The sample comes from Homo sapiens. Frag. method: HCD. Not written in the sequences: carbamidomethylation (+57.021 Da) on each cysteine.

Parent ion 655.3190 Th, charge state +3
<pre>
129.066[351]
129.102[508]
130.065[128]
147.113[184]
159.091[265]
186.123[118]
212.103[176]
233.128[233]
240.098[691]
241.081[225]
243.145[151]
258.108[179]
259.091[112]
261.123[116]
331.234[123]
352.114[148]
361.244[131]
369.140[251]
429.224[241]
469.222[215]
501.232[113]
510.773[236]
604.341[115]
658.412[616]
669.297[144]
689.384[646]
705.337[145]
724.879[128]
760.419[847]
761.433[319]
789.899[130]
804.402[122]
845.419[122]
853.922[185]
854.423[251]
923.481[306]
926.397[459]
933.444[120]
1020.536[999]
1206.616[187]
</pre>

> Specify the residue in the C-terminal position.
It is lysine (K).

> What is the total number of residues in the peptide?
18 amino acid residues.

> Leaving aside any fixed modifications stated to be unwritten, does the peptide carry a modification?
Negative.

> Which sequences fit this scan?
EQEEGGKWPYAGTAEAIK
Match confidence: 0.99

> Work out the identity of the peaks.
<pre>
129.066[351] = internal AG
129.102[508] = y1-H2O
130.065[128] = ?
147.113[184] = y1
159.091[265] = immonium W
186.123[118] = internal GK
212.103[176] = ?
233.128[233] = internal PY-CO
240.098[691] = b2-H2O
241.081[225] = b2-NH3
243.145[151] = internal GGK
258.108[179] = b2
259.091[112] = internal EE
261.123[116] = internal PY
331.234[123] = y3
352.114[148] = ?
361.244[131] = ?
369.140[251] = b3-H2O
429.224[241] = internal GGKW
469.222[215] = ?
501.232[113] = ?
510.773[236] = y10^2
604.341[115] = ?
658.412[616] = ?
669.297[144] = ?
689.384[646] = y7
705.337[145] = ?
724.879[128] = y14^2
760.419[847] = y8
761.433[319] = ?
789.899[130] = ?
804.402[122] = ?
845.419[122] = ?
853.922[185] = y16^2
854.423[251] = y16^2 isotope
923.481[306] = y9
926.397[459] = b8-H2O
933.444[120] = ?
1020.536[999] = y10
1206.616[187] = y11
</pre>

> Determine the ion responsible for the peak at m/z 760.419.
m/z 760.419 represents y8, namely the last 8 residues (AGTAEAIK), charge 1+.

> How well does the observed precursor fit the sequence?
+1.4 ppm, based on a calculated m/z of 655.3181.

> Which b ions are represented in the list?
b2.

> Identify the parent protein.
Glutamine amidotransferase-like class 1 domain-containing protein 3, mitochondrial (GATD3, P0DPI2), residues 197 to 214.